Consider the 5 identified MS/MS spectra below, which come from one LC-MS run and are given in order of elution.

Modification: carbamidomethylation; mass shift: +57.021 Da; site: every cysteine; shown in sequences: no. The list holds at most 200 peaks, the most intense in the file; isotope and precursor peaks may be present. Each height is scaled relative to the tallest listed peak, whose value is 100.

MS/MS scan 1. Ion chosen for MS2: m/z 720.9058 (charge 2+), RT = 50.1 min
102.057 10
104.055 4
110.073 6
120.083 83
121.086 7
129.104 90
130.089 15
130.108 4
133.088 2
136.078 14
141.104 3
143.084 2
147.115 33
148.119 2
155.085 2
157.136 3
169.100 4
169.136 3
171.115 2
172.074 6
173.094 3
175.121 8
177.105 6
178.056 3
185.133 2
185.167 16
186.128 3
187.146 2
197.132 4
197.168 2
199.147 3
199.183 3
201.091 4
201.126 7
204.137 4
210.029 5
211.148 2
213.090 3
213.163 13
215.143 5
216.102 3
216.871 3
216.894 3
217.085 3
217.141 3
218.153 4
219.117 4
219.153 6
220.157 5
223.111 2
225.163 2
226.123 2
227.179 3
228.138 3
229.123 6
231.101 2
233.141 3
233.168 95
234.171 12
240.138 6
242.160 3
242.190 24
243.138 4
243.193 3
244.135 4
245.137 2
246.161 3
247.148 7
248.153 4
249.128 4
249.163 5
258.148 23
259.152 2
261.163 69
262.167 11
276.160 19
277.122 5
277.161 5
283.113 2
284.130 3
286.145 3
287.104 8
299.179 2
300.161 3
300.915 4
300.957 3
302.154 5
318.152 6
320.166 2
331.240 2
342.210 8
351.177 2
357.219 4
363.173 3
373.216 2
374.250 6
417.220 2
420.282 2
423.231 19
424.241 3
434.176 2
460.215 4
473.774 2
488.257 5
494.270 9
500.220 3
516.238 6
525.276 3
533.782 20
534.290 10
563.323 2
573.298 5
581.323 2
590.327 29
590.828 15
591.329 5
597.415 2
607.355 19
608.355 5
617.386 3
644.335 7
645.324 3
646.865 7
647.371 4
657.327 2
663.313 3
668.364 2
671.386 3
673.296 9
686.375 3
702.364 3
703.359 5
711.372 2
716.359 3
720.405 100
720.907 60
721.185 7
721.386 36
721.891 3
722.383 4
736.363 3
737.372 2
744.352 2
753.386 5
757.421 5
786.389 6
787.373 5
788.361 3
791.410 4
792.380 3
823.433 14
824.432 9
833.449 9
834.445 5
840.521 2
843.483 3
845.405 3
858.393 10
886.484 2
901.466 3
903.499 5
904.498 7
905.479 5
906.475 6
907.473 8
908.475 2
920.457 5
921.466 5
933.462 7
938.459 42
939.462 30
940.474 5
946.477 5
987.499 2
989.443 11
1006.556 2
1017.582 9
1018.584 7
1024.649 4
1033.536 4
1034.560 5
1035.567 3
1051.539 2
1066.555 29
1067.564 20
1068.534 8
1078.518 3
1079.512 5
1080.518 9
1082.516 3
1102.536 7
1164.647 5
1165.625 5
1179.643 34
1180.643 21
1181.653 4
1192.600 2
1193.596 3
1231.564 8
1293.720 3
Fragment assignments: y1 = 147.12, y2 = 276.16, y3 = 423.23, y4 = 494.27, y5 = 607.36, y7 = 823.43, y8 = 938.46, y9 = 1066.56, y9 2+ = 533.78, y10 = 1179.64, y10 2+ = 590.33, y11 2+ = 646.87, b2 = 261.16, b3 = 374.25, b7 = 833.45, b8 2+ = 473.77, b9 = 1017.58, b10 = 1164.65, y1-H2O = 129.10, y1-NH3 = 130.09, y2-H2O = 258.15, y8-H2O = 920.46, y10-H2O 2+ = 581.32, a2 = 233.17, parent 2+ = 720.41, int LA-CO = 157.14, int LA = 185.13, int IL-CO = 199.18, int DL-CO = 201.13, int DT = 217.09, int AF = 219.12, int IL = 227.18, int DL = 229.12, int LK = 242.19, int KD = 244.14, int FE-CO = 249.13, int FE = 277.12, int DLA = 300.16, int LKD = 357.22, immonium E = 102.06, immonium F = 120.08, immonium F iso1 = 121.09, y1-H2O iso1 = 130.11, y1 iso1 = 148.12, a2 iso1 = 234.17, int LK iso1 = 243.19, y2-H2O iso1 = 259.15, b2 iso1 = 262.17, y2 iso1 = 277.16, y10 2+ iso1 = 590.83, y10 2+ iso2 = 591.33, y5 iso1 = 608.36, y11 2+ iso1 = 647.37, parent 2+ iso1 = 720.91, y7 iso1 = 824.43, b7 iso1 = 834.45, y8-H2O iso1 = 921.47, y8 iso1 = 939.46, b9 iso1 = 1018.58, y9 iso1 = 1067.56, y10 iso1 = 1180.64, y10 iso2 = 1181.65
Putative IDs: {"FILKDTDLAFEK isolated at M+1": "99%"}
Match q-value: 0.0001
Source protein: ABC transporter ATP-binding protein (yclH, A0A1D2LP82)
Taxon: Brochothrix thermosphacta

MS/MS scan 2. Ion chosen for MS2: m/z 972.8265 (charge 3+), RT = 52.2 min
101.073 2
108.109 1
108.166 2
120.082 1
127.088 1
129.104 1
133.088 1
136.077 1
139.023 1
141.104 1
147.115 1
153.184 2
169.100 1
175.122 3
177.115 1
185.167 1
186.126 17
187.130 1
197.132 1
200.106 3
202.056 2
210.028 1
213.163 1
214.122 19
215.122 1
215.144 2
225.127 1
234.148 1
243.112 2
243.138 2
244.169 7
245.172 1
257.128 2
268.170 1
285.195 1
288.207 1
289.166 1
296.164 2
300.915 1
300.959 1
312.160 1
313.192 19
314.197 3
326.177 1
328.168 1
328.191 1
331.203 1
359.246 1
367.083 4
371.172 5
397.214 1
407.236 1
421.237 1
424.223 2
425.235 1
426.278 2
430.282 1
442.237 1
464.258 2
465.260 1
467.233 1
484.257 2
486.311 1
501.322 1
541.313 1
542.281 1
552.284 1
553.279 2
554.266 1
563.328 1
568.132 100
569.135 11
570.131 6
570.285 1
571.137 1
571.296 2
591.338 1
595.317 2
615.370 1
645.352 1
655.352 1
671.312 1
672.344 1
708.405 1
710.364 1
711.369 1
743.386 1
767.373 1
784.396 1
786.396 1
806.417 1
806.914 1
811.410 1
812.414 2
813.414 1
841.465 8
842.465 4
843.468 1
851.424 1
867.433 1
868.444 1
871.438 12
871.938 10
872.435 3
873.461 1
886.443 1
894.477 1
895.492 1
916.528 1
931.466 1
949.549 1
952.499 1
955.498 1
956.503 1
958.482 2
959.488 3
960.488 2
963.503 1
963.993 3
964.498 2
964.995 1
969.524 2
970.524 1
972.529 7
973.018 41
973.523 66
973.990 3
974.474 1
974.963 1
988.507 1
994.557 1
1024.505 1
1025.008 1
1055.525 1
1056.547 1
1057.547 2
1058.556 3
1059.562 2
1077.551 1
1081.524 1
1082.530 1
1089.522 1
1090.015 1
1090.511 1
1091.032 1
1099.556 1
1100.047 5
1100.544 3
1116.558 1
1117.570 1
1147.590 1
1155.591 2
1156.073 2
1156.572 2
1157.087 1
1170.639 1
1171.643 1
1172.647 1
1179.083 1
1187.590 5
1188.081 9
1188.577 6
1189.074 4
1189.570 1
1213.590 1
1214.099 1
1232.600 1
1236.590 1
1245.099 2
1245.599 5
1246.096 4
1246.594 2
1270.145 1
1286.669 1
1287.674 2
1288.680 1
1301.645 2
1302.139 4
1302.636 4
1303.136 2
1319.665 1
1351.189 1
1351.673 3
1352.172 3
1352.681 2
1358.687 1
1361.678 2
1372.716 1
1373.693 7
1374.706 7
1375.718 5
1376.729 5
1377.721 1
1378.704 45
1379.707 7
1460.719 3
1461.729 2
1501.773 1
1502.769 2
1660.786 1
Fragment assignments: y1 = 175.12, y2 = 288.21, y3 = 359.25, y4 = 430.28, y5 = 501.32, y6 = 615.37, y8 = 841.47, y8 2+ = 421.24, y9 = 969.52, y10 = 1116.56, y12 = 1358.69, y17 2+ = 974.47, y19 2+ = 1089.52, y21 2+ = 1187.59, y22 2+ = 1245.10, y23 2+ = 1301.65, y24 2+ = 1351.19, b2 = 214.12, b3 = 313.19, b4 = 426.28, b5 = 541.31, y9-NH3 = 952.50, y21-NH3 2+ = 1179.08, y22-NH3 2+ = 1236.59, b3-NH3 = 296.16, b25-H2O 2+ = 1361.68, a2 = 186.13, a3 = 285.20, int NAA = 257.13, int DPV = 312.16, int IDP = 326.18, int NAAA = 328.17, int VID = 328.19, int PENAAA = 554.27, immonium Q = 101.07, a2 iso1 = 187.13, b3 iso1 = 314.20, y8 iso1 = 842.47, y8 iso2 = 843.47, y9 iso1 = 970.52, y19 2+ iso1 = 1090.02, y19 2+ iso2 = 1090.51, y10 iso1 = 1117.57, y22 2+ iso1 = 1245.60, y22 2+ iso2 = 1246.10, y22 2+ iso3 = 1246.59, y23 2+ iso1 = 1302.14, y23 2+ iso2 = 1302.64, y23 2+ iso3 = 1303.14
Putative IDs: {"NVVIDPVMVCKGEDELM(ox)QPENAAAIR isolated at M+2": "90%"}
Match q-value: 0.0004

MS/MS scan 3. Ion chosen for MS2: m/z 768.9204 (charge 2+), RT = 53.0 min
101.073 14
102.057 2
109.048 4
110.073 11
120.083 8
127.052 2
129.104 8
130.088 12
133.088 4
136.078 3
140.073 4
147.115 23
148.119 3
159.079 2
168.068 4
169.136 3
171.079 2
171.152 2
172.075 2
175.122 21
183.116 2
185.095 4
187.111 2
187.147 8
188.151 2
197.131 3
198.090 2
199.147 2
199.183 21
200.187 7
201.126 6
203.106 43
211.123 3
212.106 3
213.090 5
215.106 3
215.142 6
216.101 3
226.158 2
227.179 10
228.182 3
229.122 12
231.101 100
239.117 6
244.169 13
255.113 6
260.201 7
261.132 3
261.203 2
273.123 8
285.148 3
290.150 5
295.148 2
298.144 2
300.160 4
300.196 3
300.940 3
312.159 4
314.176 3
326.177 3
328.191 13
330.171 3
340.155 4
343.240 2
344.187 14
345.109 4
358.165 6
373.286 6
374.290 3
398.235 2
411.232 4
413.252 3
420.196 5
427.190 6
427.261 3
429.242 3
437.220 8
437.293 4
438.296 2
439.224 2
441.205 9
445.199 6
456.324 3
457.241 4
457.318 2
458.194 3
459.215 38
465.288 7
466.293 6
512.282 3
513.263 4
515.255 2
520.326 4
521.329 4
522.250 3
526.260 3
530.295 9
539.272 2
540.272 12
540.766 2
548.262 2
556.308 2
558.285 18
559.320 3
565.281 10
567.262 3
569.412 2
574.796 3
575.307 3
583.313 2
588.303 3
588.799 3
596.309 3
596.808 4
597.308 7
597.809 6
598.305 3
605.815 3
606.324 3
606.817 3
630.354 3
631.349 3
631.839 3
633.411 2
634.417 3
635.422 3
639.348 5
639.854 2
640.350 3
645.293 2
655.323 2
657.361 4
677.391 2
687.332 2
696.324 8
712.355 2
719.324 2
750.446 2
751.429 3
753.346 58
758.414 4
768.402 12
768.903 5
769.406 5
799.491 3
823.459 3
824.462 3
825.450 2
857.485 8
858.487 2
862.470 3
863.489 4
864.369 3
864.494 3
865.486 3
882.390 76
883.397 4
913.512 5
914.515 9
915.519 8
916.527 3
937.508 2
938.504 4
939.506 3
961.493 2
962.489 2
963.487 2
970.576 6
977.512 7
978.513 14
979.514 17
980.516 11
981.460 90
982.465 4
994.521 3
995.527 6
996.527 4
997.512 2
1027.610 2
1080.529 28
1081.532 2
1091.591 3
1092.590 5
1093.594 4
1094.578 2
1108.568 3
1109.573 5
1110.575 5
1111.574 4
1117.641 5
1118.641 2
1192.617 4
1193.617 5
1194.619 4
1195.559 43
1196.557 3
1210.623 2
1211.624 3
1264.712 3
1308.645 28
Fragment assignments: y1 = 147.12, y2 = 244.17, y3 = 343.24, y5 = 559.32, y6 = 630.35, y7 = 758.41, y8 = 857.49, y8 2+ = 429.24, y9 = 970.58, y10 = 1117.64, y11 = 1264.71, b3 = 273.12, b4 = 420.20, b5 = 567.26, b9 = 978.51, y1-H2O = 129.10, y1-NH3 = 130.09, y2-H2O = 226.16, b2-H2O = 127.05, b3-H2O = 255.11, b9-NH3 = 961.49, a5 = 539.27, immonium Q = 101.07, immonium E = 102.06, immonium F = 120.08, y1 iso1 = 148.12, y8 iso1 = 858.49, b9-NH3 iso1 = 962.49, y10 iso1 = 1118.64
Putative IDs: {"GSQFFIVQASEVPK": "85%", "another sequence or form": "15%"}
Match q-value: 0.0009
Source protein: Peptidyl-prolyl cis-trans isomerase (BTBSAS_220004, A0A1D2LSK3)
Taxon: Brochothrix thermosphacta
Specificity: one end was not made by the enzyme

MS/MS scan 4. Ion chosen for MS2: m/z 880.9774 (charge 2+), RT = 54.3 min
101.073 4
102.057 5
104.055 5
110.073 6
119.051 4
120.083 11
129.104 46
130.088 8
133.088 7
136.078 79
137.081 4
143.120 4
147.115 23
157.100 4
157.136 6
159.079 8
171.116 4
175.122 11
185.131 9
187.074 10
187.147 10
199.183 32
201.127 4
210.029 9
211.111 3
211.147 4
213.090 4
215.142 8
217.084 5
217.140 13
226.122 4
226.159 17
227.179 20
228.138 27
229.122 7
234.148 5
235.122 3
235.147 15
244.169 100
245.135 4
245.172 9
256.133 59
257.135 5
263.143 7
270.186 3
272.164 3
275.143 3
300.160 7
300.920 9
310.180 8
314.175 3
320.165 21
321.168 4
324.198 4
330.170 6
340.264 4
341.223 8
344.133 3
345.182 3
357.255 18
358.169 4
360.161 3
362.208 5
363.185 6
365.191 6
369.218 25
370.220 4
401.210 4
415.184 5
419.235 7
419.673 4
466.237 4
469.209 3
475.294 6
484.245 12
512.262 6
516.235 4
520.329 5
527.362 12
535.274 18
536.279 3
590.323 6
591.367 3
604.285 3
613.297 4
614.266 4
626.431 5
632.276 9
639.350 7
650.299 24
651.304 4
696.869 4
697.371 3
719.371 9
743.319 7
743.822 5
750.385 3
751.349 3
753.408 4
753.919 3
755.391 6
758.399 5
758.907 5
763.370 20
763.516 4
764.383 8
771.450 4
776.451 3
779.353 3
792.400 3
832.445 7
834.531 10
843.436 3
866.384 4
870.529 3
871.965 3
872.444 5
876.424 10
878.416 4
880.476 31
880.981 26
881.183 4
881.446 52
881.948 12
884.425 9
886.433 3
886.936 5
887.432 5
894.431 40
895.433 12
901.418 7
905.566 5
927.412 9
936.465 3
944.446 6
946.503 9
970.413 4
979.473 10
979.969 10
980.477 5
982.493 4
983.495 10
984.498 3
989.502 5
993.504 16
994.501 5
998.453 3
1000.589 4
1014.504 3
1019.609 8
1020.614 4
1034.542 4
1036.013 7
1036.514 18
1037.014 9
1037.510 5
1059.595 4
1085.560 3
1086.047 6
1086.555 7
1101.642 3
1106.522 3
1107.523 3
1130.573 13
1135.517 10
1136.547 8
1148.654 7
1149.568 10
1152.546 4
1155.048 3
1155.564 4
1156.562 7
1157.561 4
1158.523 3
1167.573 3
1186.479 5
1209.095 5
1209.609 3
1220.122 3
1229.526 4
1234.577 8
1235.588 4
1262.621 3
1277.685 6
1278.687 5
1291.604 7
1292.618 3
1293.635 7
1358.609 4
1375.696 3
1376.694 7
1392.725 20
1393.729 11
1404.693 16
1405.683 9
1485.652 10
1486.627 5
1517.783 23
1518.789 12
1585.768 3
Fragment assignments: y1 = 147.12, y2 = 244.17, y3 = 357.26, y5 = 527.36, y6 = 626.43, y8 = 834.53, y9 = 905.57, y10 = 1019.61, y11 = 1148.65, y12 = 1277.69, y12 2+ = 639.35, y13 = 1392.73, y13 2+ = 696.87, y14 2+ = 753.41, b2 = 256.13, b3 = 369.22, b4 = 484.25, b5 = 613.30, b8 = 927.41, b9 = 998.45, b10 = 1135.52, b11 = 1234.58, b12 = 1291.60, b13 = 1404.69, b14 = 1517.78, y1-H2O = 129.10, y1-NH3 = 130.09, y2-H2O = 226.16, y13-NH3 = 1375.70, b4-H2O = 466.24, b14-H2O 2+ = 750.39, a2 = 228.14, a3 = 341.22, a10 = 1107.52, a13 = 1376.69, parent-H2O 2+ = 871.97, int VGI = 270.19, immonium E = 102.06, immonium H = 110.07, y2 iso1 = 245.17, b2 iso1 = 257.14, b3 iso1 = 370.22, y13 2+ iso1 = 697.37, y10 iso1 = 1020.61, b11 iso1 = 1235.59, y12 iso1 = 1278.69, b12 iso1 = 1292.62, y13 iso1 = 1393.73, b14 iso1 = 1518.79
Putative IDs: {"(fo)-NILDEENAAHVGIIPK": "85%", "another sequence or form": "15%"}
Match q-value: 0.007
Source protein: Pyruvate kinase (pyk, A0A1D2LXA8)
Taxon: Brochothrix thermosphacta

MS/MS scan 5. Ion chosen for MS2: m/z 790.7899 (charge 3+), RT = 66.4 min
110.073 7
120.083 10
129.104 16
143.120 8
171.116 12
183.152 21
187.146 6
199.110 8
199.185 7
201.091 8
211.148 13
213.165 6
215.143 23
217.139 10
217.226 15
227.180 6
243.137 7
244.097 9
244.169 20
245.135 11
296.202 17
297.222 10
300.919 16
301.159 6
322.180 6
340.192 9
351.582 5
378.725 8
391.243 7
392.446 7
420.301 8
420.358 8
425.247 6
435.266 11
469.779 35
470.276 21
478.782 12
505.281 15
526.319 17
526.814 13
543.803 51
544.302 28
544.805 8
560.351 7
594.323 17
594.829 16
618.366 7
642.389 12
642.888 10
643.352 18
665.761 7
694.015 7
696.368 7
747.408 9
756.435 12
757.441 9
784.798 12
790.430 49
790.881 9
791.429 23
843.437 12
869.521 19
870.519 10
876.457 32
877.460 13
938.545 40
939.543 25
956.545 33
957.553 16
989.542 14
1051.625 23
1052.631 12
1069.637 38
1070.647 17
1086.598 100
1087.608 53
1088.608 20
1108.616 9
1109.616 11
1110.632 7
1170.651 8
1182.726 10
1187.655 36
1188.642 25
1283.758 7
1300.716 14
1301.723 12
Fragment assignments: y2 = 244.17, y3 = 391.24, y4 = 505.28, y5 = 618.37, y6 = 747.41, y7 = 876.46, y8 = 989.54, y9 = 1086.60, y9 2+ = 543.80, y10 = 1187.66, y10 2+ = 594.32, y11 = 1300.72, b6 = 643.35, b6 2+ = 322.18, b7 = 756.44, b7 2+ = 378.73, b8 = 869.52, b8 2+ = 435.27, b9 = 956.55, b9 2+ = 478.78, b10 = 1069.64, b11 = 1182.73, b12 = 1283.76, b12 2+ = 642.39, y1-H2O = 129.10, b9-H2O = 938.55, b9-H2O 2+ = 469.78, b10-H2O = 1051.63, b10-H2O 2+ = 526.32, b10-NH3 2+ = 526.81, parent-NH3 3+ = 784.80, int AV-CO = 143.12, int AV = 171.12, int PI-CO = 183.15, int IT-CO = 187.15, int TP = 199.11, int LL-CO = 199.19, int PI = 211.15, int IT = 215.14, int LL = 227.18, int IE = 243.14, int EN = 244.10, int PIE = 340.19, int PIEEIN = 696.37, immonium F = 120.08, b9-H2O 2+ iso1 = 470.28, y9 2+ iso1 = 544.30, y9 2+ iso2 = 544.81, y10 2+ iso1 = 594.83, b12 2+ iso1 = 642.89, b7 iso1 = 757.44, b8 iso1 = 870.52, y7 iso1 = 877.46, b9-H2O iso1 = 939.54, b9 iso1 = 957.55, b10-H2O iso1 = 1052.63, b10 iso1 = 1070.65, y9 iso1 = 1087.61, y9 iso2 = 1088.61, y11 iso1 = 1301.72
Putative IDs: {"KTENAVLLSIITPIEEINFPK isolated at M+1": "99%"}
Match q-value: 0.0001

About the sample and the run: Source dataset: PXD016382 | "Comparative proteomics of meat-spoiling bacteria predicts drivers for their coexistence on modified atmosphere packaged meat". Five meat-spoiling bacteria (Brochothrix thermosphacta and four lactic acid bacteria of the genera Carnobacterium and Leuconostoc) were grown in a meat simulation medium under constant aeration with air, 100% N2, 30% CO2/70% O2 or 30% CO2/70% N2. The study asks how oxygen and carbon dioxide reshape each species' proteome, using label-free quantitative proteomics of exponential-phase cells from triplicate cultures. Conditions of this sample: material: bacterial cells; medium: meat simulation medium; time: exponential growth phase. For digestion, trypsin was used. These are HCD spectra acquired on Q Exactive HF-X.